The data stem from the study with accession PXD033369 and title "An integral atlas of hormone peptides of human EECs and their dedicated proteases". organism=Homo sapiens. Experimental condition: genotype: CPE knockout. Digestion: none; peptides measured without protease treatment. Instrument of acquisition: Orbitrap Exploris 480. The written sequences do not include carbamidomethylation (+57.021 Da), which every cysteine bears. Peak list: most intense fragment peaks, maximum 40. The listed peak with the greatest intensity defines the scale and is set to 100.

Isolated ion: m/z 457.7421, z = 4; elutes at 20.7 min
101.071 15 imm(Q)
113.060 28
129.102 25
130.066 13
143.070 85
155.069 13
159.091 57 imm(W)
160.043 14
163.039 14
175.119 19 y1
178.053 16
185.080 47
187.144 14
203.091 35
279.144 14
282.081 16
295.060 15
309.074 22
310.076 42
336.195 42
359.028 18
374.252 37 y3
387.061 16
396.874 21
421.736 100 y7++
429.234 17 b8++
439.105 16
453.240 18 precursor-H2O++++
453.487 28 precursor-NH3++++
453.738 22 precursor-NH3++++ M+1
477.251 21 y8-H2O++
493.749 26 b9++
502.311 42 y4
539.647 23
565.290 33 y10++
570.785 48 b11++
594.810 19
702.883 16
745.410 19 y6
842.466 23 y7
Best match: DREKGLSAEPGWQAKR - secure
Modified residues: none | Formula: C78H126N26O25 | Share of listed intensity explained: 47% | Bonds covered: 8 of 15 | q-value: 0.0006 | Protein: Chromogranin-A (CHGA, P10645) | Protein positions: 212-227